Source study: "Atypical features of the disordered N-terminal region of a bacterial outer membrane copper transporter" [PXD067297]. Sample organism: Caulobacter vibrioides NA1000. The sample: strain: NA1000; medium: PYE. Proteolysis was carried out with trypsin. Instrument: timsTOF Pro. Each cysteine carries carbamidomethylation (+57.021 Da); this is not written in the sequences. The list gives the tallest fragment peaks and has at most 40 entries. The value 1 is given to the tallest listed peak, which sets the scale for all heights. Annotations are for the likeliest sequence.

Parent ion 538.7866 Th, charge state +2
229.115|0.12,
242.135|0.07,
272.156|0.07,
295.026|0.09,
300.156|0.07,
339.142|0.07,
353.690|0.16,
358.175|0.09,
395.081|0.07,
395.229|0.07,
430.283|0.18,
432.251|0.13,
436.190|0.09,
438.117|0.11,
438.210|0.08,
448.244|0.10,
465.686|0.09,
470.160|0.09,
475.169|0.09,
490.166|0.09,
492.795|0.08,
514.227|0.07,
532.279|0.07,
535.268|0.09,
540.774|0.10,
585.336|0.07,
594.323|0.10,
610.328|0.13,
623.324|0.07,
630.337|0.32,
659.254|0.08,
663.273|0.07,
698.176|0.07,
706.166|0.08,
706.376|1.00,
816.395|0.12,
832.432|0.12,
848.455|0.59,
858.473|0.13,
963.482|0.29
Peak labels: 706.376 -> y6, 848.455 -> y8, 963.482 -> y9, 353.690 -> y6^2, 229.115 -> b2, 272.156 -> a3, 300.156 -> b3
Candidates:
1) LDAAPLSFDK [90%]
Elemental formula: C49H77N11O16
Explained intensity: 41%
Cleavages seen: 4 of 9
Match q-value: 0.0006
Source protein: Polyferredoxin protein fixG (fixG, A0A0H3C861)
Protein's organism: Caulobacter vibrioides
Precursor neutral mass: 1075.559 Da